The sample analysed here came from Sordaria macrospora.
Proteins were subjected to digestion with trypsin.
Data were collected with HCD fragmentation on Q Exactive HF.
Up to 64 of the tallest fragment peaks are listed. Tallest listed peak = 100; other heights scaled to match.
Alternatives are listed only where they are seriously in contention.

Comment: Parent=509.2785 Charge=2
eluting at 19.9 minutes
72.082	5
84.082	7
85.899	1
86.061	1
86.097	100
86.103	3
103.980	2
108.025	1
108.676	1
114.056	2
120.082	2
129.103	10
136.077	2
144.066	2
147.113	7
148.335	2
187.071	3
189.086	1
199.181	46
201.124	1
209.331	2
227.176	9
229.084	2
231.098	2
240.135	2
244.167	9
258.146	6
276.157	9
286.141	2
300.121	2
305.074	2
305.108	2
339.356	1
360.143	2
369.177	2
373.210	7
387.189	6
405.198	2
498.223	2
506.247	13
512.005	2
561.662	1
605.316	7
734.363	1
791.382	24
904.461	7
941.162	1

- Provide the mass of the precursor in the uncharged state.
  1016.542 Da, which is the difference m/z − 1.00728 multiplied by 2.

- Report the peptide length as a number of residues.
  The peptide has 9 residues.

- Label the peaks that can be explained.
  [(72.082, "imm. V"), (84.082, "imm. K-17"), (86.097, "imm. L/I"), (129.103, "y1-18"), (147.113, "y1"), (187.071, "int GE"), (199.181, "a2"), (201.124, "int VT"), (227.176, "b2"), (231.098, "int TE"), (258.146, "y2-18"), (276.157, "y2"), (286.141, "int GEV"), (360.143, "int TEE"), (387.189, "y3-18"), (405.198, "y3"), (506.247, "y4"), (605.316, "y5"), (734.363, "y6"), (791.382, "y7"), (904.461, "y8")]

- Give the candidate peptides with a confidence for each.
  - ILGEVTEEK (99%)